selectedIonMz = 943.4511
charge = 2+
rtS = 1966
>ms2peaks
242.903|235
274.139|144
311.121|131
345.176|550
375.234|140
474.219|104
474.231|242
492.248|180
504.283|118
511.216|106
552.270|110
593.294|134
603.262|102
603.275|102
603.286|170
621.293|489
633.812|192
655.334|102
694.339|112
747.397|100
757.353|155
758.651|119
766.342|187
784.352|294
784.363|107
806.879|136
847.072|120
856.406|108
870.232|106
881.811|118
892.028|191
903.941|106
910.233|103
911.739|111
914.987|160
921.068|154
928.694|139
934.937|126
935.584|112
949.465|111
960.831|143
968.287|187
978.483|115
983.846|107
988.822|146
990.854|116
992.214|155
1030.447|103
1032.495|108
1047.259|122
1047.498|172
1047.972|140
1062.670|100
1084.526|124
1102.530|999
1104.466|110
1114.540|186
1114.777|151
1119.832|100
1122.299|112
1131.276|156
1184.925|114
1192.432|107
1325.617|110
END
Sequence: SSVAFEYPSDAVEEVTR, 0.99
Modified residues: none
Molecular formula: C82H124N20O31
Monoisotopic mass: 1884.8741 Da
Backbone bonds with an ion: 8 of 16
Taxon: Mus musculus
Interpreted peaks:
* 274.139 = b3
* 345.176 = b4
* 375.234 = y3
* 474.231 = b5-H2O
* 492.248 = b5
* 504.283 = y4
* 511.216 = internal AFEY
* 593.294 = a6
* 603.275 = b6-H2O
* 621.293 = b6
* 766.342 = b7-H2O
* 784.352 = b7
* 806.879 = y14(2+)
* 856.406 = y15(2+)
* 934.937 = p-NH3(2+)
* 1084.526 = y10-H2O
* 1102.530 = y10

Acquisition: The material is from Mus musculus. Sample details: material: plasma; extract: endogenous peptide extract. No protease was added before measurement. The instrument used was timsTOF HT.